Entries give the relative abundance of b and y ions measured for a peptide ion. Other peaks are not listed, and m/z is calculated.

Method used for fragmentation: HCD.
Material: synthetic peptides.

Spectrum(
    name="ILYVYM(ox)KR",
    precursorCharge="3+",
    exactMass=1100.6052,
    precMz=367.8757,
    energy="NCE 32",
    ms2=[(613.313, 100, "y4"), (712.381, 57, "y5"), (175.119, 32, "y1"), (356.694, 19, "y5²⁺"), (450.249, 17, "y3"), (303.214, 15, "y2"), (307.160, 15, "y4²⁺"), (438.226, 15, "y6²⁺"), (875.444, 13, "y6"), (227.175, 8, "b2"), (494.768, 4, "y7²⁺")]
)

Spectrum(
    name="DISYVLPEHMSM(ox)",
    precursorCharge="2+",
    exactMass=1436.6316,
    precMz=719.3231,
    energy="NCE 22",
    ms2=[(747.280, 100, "y6"), (860.364, 51, "y7"), (578.282, 34, "b5"), (959.432, 28, "y8"), (691.366, 17, "b6"), (1209.528, 17, "y10"), (229.118, 13, "b2"), (316.150, 11, "b3"), (479.214, 11, "b4"), (605.268, 10, "y10²⁺"), (1122.496, 9, "y9"), (521.185, 5, "y4"), (480.220, 3, "y8²⁺"), (166.053, 2, "y1"), (561.752, 2, "y9²⁺"), (650.227, 1, "y5")]
)

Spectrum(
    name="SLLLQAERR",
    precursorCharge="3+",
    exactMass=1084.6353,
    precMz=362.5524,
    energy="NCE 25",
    ms2=[(443.267, 100, "y7²⁺"), (386.725, 25, "y6²⁺"), (201.123, 9, "b2"), (499.809, 7, "y8²⁺"), (330.183, 6, "y5²⁺"), (331.220, 5, "y2"), (175.119, 3, "y1"), (531.300, 1, "y4"), (659.358, 1, "y5"), (755.430, 1, "b7")]
)

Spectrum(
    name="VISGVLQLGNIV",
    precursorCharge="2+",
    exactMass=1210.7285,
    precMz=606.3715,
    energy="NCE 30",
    ms2=[(213.160, 100, "b2"), (981.573, 80, "b10"), (697.424, 67, "b7"), (456.282, 62, "b5"), (231.170, 39, "y2"), (357.213, 38, "b4"), (118.086, 31, "y1"), (810.508, 29, "b8"), (569.366, 22, "b6"), (867.530, 19, "b9"), (300.192, 14, "b3"), (1094.657, 13, "b11")]
)

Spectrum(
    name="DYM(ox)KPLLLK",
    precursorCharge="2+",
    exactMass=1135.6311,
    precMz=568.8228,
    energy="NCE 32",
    ms2=[(147.113, 100, "y1"), (583.418, 92, "y5"), (260.197, 54, "y2"), (711.513, 50, "y6"), (429.778, 43, "y7²⁺"), (511.309, 39, "y8²⁺"), (279.098, 33, "b2"), (426.133, 24, "b3"), (858.548, 23, "y7"), (877.449, 22, "b7"), (373.281, 15, "y3"), (764.365, 13, "b6"), (990.533, 8, "b8"), (486.365, 5, "y4"), (554.228, 3, "b4"), (382.686, 2, "b6²⁺"), (651.281, 2, "b5"), (356.260, 1, "y6²⁺")]
)

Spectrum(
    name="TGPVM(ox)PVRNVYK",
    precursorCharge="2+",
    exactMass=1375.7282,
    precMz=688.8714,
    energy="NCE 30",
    ms2=[(875.510, 100, "y7"), (609.837, 77, "y10²⁺"), (310.176, 40, "y2"), (1022.545, 30, "y8"), (534.287, 26, "b10²⁺"), (638.348, 25, "y11²⁺"), (147.113, 24, "y1"), (1067.567, 24, "b10"), (256.129, 15, "b3"), (355.198, 15, "b4"), (484.753, 14, "b9²⁺"), (1230.630, 14, "b11"), (502.233, 13, "b5"), (679.389, 13, "y5"), (511.776, 9, "y8²⁺"), (523.287, 6, "y4"), (615.819, 6, "b11²⁺"), (1121.614, 6, "y9"), (968.498, 5, "b9"), (159.076, 3, "b2"), (409.245, 3, "y3"), (561.310, 3, "y9²⁺"), (698.354, 3, "b7"), (854.455, 3, "b8"), (1218.666, 3, "y10"), (778.457, 2, "y6")]
)

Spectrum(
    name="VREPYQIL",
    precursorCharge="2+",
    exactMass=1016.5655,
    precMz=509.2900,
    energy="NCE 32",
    ms2=[(773.394, 100, "b6"), (645.336, 44, "b5"), (132.102, 14, "y1"), (245.186, 14, "y2"), (482.272, 13, "b4"), (387.201, 12, "b6²⁺"), (886.478, 12, "b7"), (385.219, 8, "b3"), (241.640, 4, "b4²⁺"), (323.171, 4, "b5²⁺"), (256.177, 3, "b2"), (443.743, 2, "b7²⁺")]
)

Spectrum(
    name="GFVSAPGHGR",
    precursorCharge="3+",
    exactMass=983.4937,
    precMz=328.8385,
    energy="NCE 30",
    ms2=[(262.140, 100, "y5²⁺"), (523.274, 60, "y5"), (426.221, 39, "y4"), (681.343, 17, "y7"), (175.119, 13, "y1"), (185.103, 13, "y3²⁺"), (369.199, 13, "y3"), (205.097, 12, "b2"), (594.311, 9, "y6"), (297.659, 8, "y6²⁺"), (232.140, 7, "y2"), (213.614, 5, "y4²⁺"), (559.287, 4, "b6"), (341.175, 2, "y7²⁺")]
)

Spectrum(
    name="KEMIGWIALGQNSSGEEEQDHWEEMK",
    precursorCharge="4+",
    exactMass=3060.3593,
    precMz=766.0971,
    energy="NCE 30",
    ms2=[(929.491, 100, "b8"), (745.370, 88, "b6"), (858.454, 59, "b7"), (1010.403, 50, "y17²⁺"), (917.863, 45, "y15²⁺"), (860.841, 40, "y14²⁺"), (817.325, 37, "y13²⁺"), (773.809, 35, "y12²⁺"), (278.153, 34, "y2"), (974.404, 29, "y7"), (722.318, 25, "y5"), (536.238, 20, "y4"), (1102.462, 19, "y8"), (389.185, 17, "b3"), (407.196, 17, "y3"), (147.113, 16, "y1"), (502.269, 16, "b4"), (1042.575, 16, "b9"), (1066.945, 16, "y18²⁺"), (559.291, 14, "b5"), (373.189, 13, "b6²⁺"), (465.249, 12, "b8²⁺"), (1231.505, 11, "y9"), (680.777, 9, "y10²⁺"), (429.731, 8, "b7²⁺"), (1360.547, 8, "y10"), (1099.597, 7, "b10"), (258.145, 3, "b2"), (614.331, 3, "b11²⁺"), (711.632, 3, "y18³⁺"), (1546.611, 3, "y12"), (616.256, 2, "y9²⁺"), (714.869, 2, "b13²⁺"), (981.892, 2, "y16²⁺"), (1227.655, 2, "b11")]
)

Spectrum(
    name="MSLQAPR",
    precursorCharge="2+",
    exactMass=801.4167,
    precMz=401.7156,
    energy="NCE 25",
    ms2=[(671.383, 100, "y6"), (471.267, 61, "y4"), (584.352, 59, "y5"), (343.209, 38, "y3"), (219.080, 23, "b2"), (292.679, 17, "y5²⁺"), (272.172, 11, "y2"), (175.119, 5, "y1"), (332.164, 3, "b3"), (236.137, 2, "y4²⁺"), (336.195, 2, "y6²⁺"), (460.222, 2, "b4")]
)

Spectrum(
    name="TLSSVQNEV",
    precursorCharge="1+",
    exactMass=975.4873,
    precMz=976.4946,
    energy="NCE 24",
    ms2=[(859.416, 100, "b8"), (489.230, 93, "y4"), (616.330, 39, "b6"), (730.373, 35, "b7"), (762.363, 35, "y7"), (675.331, 21, "y6"), (488.271, 17, "b5"), (588.299, 17, "y5"), (361.172, 6, "y3"), (389.203, 5, "b4")]
)